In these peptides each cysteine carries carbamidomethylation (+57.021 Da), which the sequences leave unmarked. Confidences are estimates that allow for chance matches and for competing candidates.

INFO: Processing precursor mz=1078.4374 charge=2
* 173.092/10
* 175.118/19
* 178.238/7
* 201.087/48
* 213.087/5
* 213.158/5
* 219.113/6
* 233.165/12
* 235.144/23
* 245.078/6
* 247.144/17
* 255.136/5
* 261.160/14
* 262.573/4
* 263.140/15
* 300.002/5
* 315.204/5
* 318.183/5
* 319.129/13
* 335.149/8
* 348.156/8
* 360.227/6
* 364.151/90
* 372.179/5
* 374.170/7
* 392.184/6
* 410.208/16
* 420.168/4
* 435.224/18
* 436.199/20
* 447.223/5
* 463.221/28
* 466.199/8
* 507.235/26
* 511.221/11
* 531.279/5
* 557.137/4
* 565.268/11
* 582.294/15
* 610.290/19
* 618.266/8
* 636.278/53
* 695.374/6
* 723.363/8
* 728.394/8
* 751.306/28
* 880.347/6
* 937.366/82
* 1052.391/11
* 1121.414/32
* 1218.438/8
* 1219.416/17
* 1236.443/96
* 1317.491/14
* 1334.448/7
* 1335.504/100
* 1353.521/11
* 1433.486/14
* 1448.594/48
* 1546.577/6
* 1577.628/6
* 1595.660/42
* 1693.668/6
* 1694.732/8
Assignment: AEYVFIVDS(ph)DGEDEATCR [90%]
Precursor error: +6.9 ppm; Intensity explained: 85%; Backbone bonds with an ion: 15 of 17; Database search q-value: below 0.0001; Taxon: Mus musculus; Neutral mass: 2154.860 Da; Order taken from the database: A1-E2, V7-D8
Marked peaks:
  173.09 a2
  175.12 y1
  201.09 b2
  213.16 int IV
  233.17 int FI-CO
  235.14 int YV-CO
  245.08 int ED
  247.14 int VF
  261.16 int FI
  263.14 int YV
  335.15 y2
  360.23 int VFI
  364.15 b3
  374.17 int EYV-H2O
  392.18 int EYV
  410.21 int YVF
  435.22 a4
  436.20 y3
  463.22 b4
  507.24 y4
  582.29 a5
  610.29 b5
  618.27 y5-H2O
  636.28 y5
  695.37 a6
  723.36 b6
  751.31 y6
  880.35 y7
  937.37 y8
  1052.39 y9
  1121.41 y10-H3PO4
  1219.42 y10
  1236.44 y11-H3PO4
  1335.50 y12-H3PO4
  1433.49 y12
  1448.59 y13-H3PO4
  1546.58 y13
  1595.66 y14-H3PO4
  1693.67 y14
  1694.73 y15-H3PO4

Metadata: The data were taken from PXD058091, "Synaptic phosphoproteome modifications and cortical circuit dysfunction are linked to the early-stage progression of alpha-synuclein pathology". Derived from Mus musculus. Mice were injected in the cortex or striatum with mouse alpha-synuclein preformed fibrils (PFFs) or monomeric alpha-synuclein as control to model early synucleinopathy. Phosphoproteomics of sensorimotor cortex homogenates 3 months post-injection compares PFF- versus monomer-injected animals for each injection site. Recorded for this sample: strain: C57; material: sensorimotor cortex homogenate; treatment: alpha-synuclein preformed fibrils; time: 3 months post-injection; extract: phosphopeptide enrichment (PolyMAC). For digestion, trypsin was used. Instrument: Orbitrap Fusion Lumos, HCD.